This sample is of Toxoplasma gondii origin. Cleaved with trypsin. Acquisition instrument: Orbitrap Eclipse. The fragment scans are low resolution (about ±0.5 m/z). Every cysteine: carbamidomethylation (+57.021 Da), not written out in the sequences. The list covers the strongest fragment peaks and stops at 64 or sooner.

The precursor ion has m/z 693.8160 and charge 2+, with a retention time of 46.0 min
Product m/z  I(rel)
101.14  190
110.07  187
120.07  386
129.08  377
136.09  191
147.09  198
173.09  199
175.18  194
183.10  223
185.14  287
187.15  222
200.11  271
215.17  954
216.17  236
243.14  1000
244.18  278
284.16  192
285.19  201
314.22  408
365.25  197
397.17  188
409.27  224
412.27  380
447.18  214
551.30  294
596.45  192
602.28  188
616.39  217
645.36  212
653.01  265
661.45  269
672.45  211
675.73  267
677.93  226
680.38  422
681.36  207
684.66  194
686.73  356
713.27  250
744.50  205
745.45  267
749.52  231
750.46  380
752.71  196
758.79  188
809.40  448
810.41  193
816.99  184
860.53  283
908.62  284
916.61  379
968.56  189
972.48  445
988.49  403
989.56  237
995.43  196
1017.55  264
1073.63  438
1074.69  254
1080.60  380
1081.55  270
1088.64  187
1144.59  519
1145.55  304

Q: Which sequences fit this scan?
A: {"IEATYEEWM[Oxidation]AK": "secure"}

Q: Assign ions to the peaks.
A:
- 147.09: y1
- 365.25: y3
- 551.30: y4
- 680.38: y5
- 809.40: y6
- 972.48: y7
- 1073.63: y8
- 1144.59: y9
- 243.14: b2
- 314.22: b3
- 129.08: y1-H2O
- 200.11: y2-H2O
- 397.17: b4-H2O
- 215.17: a2
- 136.09: immonium Y
- 681.36: y5 13C
- 810.41: y6 13C
- 1074.69: y8 13C
- 1145.55: y9 13C

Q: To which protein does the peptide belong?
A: Uncharacterized protein (TGME49_275650, S8GTL7), residues 240 to 250.

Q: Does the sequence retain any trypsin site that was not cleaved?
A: Count: 0.

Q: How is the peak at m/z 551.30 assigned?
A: The m/z 551.30 peak is y4, meaning the last 4 residues (WMAK), charge 1+.